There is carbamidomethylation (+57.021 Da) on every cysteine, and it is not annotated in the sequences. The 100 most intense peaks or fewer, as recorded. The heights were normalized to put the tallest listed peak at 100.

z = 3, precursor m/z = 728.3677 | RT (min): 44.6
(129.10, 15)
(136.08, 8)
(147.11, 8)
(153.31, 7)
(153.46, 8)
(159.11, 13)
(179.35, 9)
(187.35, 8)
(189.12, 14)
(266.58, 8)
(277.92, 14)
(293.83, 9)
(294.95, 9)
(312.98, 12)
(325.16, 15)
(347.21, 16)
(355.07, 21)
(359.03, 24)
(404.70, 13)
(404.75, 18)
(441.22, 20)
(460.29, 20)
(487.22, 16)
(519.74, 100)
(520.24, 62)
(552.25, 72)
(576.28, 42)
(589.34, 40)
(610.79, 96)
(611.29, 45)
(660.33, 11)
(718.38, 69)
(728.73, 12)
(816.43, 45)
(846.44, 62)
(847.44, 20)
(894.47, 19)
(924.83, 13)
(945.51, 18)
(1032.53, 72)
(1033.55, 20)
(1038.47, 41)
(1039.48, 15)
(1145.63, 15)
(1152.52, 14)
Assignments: 347.21 y3 +TAR, 460.29 y4 +I, 589.34 y5 +E, 718.38 y6 +E, 846.44 y7 +Q, 945.51 y8 +V, 1032.53 y9 +S, 1145.63 y10 +I, 816.43 y14^2, 552.25 b4, 325.16 b5^2 +P, 1038.47 b8 +PYE, 519.74 b8^2, 576.28 b9^2 +I, 610.79 b10-H2O^2, 660.33 b11-H2O^2, 487.22 internal EPPY, 136.08 imm(Y), 520.24 b8^2 isotope, 611.29 b10-H2O^2 isotope, 847.44 y7 isotope, 1039.48 b8 isotope
Top candidate: REHEPPYEISVQEEITAR
Confidence in the match: 0.99
Modifications: none; Formula: C94H147N27O33; Theoretical neutral mass: 2182.0655 Da; Error: +7.2 ppm; Cleavages seen: 10 of 17; Source protein: 4'-phosphopantetheine phosphatase (PANK4, Q9NVE7); Organism: Homo sapiens; Residues the ladder does not order: R1-E4, P6-E8, T16-R18

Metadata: Taxon: Homo sapiens. How were the ions fragmented? By HCD.